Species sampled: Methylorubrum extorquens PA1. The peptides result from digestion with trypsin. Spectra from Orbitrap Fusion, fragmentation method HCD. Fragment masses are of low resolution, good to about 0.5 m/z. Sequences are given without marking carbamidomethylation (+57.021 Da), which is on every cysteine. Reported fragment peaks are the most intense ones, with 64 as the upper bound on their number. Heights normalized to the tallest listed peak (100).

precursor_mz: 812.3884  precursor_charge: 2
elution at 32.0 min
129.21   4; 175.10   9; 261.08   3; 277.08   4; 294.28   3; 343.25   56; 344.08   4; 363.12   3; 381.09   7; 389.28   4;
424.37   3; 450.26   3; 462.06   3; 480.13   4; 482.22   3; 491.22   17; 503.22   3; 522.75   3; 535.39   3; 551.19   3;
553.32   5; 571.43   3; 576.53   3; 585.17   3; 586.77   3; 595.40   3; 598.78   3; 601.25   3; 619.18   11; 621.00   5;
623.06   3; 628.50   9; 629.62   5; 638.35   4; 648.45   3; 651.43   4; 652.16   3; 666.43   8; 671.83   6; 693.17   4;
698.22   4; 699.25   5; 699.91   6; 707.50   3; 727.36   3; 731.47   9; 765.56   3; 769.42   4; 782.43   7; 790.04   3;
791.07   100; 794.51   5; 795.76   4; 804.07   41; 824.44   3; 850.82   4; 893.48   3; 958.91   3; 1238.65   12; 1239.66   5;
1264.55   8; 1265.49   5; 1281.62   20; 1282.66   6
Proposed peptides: unknown